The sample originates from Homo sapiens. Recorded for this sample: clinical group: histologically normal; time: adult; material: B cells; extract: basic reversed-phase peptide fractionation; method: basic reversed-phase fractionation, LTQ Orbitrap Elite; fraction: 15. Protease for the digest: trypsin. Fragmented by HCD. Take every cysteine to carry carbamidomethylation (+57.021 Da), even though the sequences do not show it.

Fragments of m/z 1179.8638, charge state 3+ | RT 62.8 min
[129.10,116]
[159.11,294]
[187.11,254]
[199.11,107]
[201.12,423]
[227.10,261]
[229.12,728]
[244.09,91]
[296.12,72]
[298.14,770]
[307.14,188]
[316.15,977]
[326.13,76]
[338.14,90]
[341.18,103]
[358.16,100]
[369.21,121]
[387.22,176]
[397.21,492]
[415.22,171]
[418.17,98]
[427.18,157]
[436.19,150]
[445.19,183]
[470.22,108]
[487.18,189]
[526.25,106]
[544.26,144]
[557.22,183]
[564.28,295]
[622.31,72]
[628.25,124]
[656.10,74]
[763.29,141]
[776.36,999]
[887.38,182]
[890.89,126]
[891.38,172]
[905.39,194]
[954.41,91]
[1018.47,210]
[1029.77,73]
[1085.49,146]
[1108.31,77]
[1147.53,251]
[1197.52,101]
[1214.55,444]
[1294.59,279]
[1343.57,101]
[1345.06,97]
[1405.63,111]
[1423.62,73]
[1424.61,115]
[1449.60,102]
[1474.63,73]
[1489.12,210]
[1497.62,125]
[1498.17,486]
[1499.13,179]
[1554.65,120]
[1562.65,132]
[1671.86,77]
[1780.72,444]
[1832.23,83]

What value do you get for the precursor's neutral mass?
Multiplying (m/z − 1.00728) by 3 gives a neutral mass of 3536.570 Da.

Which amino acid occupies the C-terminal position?
K, that is, lysine.

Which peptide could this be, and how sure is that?
  VESVEPSENEASKELEPEMEFEIEPDKECK | 99%

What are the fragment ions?
y6: 776.36
b3: 316.15
b3-H2O: 298.14
b2: 229.12
b4-H2O: 397.21
a2: 201.12
y4: 564.28
int. SV-CO: 159.11
y10: 1294.59
int. EP: 227.10
int. SV: 187.11
y9: 1147.53
y8: 1018.47
y7: 905.39
int. EPEM: 487.18
y2: 307.14
int. ESVE: 445.19
int. PSENE: 557.22
y7-H2O: 887.38
a4: 387.22
y14++ M+1: 891.38
b4: 415.22
y3: 436.19
b5: 544.26
int. PEMEFE: 763.29
y14++: 890.89
int. PSENEA: 628.25
y1-H2O: 129.10
y23++: 1405.63
int. EPDK: 470.22
int. EP-CO: 199.11
b5-H2O: 526.25
int. PDK: 341.18
y3-H2O: 418.17
b9-NH3: 954.41
int. EN: 244.09
y11: 1423.62

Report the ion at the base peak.
The peak at m/z 776.36 is y6: the last 6 residues (PDKECK), charge 1+.

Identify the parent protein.
Pinin (PNN, Q9H307), residues 411 to 440.

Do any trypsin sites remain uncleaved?
missed=2; after K13 and K27.

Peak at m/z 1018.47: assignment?
Ion: y8. m/z: 1018.47. Corresponds to the last 8 residues (IEPDKECK), charge 1+.